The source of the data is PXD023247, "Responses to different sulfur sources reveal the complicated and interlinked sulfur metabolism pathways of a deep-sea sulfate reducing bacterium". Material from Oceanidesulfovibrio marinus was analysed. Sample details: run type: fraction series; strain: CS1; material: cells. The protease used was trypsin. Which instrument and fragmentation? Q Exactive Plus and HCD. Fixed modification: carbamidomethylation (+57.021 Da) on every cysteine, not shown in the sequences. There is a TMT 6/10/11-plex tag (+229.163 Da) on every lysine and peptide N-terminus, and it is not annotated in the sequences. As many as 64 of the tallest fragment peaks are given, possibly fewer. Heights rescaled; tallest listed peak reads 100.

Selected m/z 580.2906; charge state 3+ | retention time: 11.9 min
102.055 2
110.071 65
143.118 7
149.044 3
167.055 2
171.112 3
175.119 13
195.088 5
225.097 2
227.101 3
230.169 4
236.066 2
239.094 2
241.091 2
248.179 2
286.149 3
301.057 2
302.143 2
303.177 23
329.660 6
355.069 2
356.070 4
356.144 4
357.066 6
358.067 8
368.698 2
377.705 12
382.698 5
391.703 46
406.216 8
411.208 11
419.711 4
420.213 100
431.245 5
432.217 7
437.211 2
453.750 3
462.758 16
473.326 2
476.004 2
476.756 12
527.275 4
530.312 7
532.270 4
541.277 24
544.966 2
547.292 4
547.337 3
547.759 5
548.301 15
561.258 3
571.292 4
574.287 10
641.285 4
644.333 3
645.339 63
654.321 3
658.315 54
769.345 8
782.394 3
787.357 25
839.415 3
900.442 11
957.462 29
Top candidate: NSVDHGIEPEEQR, secure
Modified residues: only the fixed ones; Elemental formula: C69[13C]4H116N21[15N]O27; Calculated monoisotopic mass: 1737.8485 Da; Mass error: +0.9 ppm; Intensity explained: 82%; Cleavages seen: 11 of 12; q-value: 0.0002; Taxon: Oceanidesulfovibrio marinus; Order not shown by the fragments: N1-S2
Explained peaks:
imm E	102.055
imm H	110.071
int. GI-CO	143.118
int. GI	171.112
y1	175.119
int. HG	195.088
int. EP	227.101
whole tag	230.169
y2-NH3	286.149
y2	303.177
y5^2	329.660
int. EPE	356.144
b5-H2O^2	382.698
b5^2	391.703
b6-H2O^2	411.208
b6^2	420.213
b2	431.245
y3	432.217
int. HGIE	437.211
b7^2	476.756
b3	530.312
b8-H2O^2	532.270
b8^2	541.277
y9^2	547.759
y4	561.258
precursor-H2O^3	574.287
y5-NH3	641.285
b4	645.339
b10^2	654.321
y5	658.315
y6-H2O	769.345
b5	782.394
y6	787.357
b6	839.415
y7	900.442
y8	957.462